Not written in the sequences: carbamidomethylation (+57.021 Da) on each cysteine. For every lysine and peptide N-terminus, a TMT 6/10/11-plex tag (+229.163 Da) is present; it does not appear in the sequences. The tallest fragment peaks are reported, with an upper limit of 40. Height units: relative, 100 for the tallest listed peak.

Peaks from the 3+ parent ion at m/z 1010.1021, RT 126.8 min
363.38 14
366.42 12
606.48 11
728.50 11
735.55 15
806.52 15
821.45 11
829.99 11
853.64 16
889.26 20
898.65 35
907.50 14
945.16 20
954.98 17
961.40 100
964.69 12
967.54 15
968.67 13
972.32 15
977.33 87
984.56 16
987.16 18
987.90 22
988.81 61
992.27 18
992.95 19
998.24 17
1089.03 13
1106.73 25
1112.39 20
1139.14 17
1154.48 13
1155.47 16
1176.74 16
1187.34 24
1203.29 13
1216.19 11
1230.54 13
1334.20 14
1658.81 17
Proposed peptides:
1) AQSVLYQS[+79.9663]DLDESESCTAEDGATSR, low, 50%
2) AQSVLY[+79.9663]QSDLDESESCTAEDGATSR, very low, 25%
3) AQSVLYQSDLDES[+79.9663]ESCTAEDGATSR, very low, 10%
Positional isomers that this scan does not fully resolve.
From protein: Adhesion G protein-coupled receptor L1 (Adgrl1, Q80TR1)
Location: 1341-1365
Assigned peaks for the first candidate: 977.33 precursor-H3PO4^3+; 1112.39 b17^2+; 889.26 b14-H3PO4^2+; 1658.81 b12; 806.52 y8; 735.55 y7; 363.38 y3; 907.50 y9; 1203.29 b19-H2O^2+; 1154.48 y11; 829.99 b12^2+; 728.50 b5; 606.48 y6

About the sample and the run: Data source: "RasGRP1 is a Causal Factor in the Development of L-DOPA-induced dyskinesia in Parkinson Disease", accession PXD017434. This one is from Mus musculus. The study asks how striatal RasGRP1 contributes to L-DOPA-induced dyskinesia in a 6-hydroxydopamine lesioned mouse model of Parkinson disease. Striatum from wild type and RasGRP1 knockout mice treated with L-DOPA was analysed by TMT-labelled phosphoproteomics, with both genotypes multiplexed in each plex. Sample details: material: striatum; treatment: L-DOPA; extract: phosphopeptide enrichment (Fe-NTA). Enzymatic digestion was performed using trypsin. Fragment spectra were generated by CID and measured on Orbitrap Fusion. Fragments were measured at unit resolution, so match them within 0.5 m/z.